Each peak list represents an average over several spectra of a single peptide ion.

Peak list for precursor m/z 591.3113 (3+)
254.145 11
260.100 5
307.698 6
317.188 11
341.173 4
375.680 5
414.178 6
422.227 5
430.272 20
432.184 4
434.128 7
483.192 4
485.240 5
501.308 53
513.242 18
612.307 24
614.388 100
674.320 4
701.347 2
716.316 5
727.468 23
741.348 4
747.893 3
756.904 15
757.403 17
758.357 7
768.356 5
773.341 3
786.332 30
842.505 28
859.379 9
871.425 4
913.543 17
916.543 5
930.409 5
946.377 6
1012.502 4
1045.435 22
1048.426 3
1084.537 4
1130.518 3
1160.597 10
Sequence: VC(cam)PGVVSC(cam)ADILAIAAR (99%)
Modified residues: carbamidomethylation on C2 and carbamidomethylation on C8
Backbone bonds with an ion: 11 of 16
Residues whose order the peaks leave open: V1-C2, P3-G4, S7-C8, A15-R17
Fragment assignments:
  254.15 int. PGV
  260.10 b(2)
  307.70 y(6)²⁺
  317.19 y(3)
  414.18 b(4)
  430.27 y(4)
  434.13 int. SC(cam)AD
  485.24 a(5)
  501.31 y(5)
  513.24 b(5)
  612.31 b(6)
  614.39 y(6)
  727.47 y(7)
  747.89 y(15)-H2O²⁺
  756.90 y(15)²⁺
  757.40 y(15)²⁺ 13C
  842.51 y(8)
  859.38 b(8)
  913.54 y(9)
  930.41 b(9)
  1045.44 b(10)
  1160.60 y(11)

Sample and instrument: Sample source (organism): Zea mays. Fragmentation mode: CID.